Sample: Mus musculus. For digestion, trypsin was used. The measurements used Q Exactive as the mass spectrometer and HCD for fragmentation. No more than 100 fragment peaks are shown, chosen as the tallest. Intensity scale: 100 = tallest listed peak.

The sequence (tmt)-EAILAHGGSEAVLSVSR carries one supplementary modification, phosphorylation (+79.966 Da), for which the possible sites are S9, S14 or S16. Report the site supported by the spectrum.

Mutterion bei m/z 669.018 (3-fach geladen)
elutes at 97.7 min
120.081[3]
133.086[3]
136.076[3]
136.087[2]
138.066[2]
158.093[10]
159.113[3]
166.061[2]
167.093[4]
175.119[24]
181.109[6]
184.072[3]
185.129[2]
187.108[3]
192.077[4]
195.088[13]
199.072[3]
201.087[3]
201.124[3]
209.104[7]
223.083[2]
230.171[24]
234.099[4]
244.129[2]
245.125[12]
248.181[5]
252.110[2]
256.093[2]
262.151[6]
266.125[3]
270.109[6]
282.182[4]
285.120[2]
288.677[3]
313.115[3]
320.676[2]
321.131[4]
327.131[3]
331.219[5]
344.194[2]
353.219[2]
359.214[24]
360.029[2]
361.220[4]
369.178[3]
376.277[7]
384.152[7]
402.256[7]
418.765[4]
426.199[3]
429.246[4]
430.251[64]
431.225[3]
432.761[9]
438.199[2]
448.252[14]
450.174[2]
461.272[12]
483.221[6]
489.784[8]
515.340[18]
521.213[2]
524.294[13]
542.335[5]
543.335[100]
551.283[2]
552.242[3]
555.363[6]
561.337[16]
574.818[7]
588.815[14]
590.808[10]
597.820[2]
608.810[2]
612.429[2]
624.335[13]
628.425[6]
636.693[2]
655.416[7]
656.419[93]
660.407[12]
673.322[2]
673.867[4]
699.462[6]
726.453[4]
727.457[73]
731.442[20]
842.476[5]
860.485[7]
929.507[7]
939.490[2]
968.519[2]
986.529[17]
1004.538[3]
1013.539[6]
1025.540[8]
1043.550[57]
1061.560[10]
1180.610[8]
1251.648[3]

The peptide is (tmt)-EAILAHGGS(ph)EAVLSVSR, with the modification on S9. Agreement with y4 at 448.252, y5 at 561.337 and y7 at 731.442 is found for S9 but not for S14. On the basis of y4 at 448.252, y5 at 561.337 and y7 at 731.442, the site that fits is S9, not S16.

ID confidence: near certain, 99%
Explained peaks:
175.119 → y1
262.151 → y2
361.220 → y3
448.252 → y4
561.337 → y5
660.407 → y6
731.442 → y7
860.485 → y8
359.214 → b1
430.251 → b2
543.335 → b3
656.419 → b4
727.457 → b5
432.761 → b6^2+
461.272 → b7^2+
489.784 → b8^2+
673.322 → b11^2+
158.093 → y1-17
245.125 → y2-17
344.194 → y3-17
431.225 → y4-17
842.476 → y8-18
929.507 → y9-98
986.529 → y10-98
1043.550 → y11-98
1180.610 → y12-98
590.808 → y12-98^2+
1251.648 → y13-98
524.294 → b9-98^2+
588.815 → b10-98^2+
624.335 → b11-98^2+
673.867 → b12-98^2+
331.219 → a1
402.256 → a2
515.340 → a3
628.425 → a4
699.462 → a5
159.113 → int SV-28
167.093 → int HG-28
181.109 → int AH-28
185.129 → int AI
187.108 → int SV
195.088 → int HG
201.087 → int EA
201.124 → int LS
209.104 → int AH
252.110 → int HGG
266.125 → int AHG
230.171 → whole tag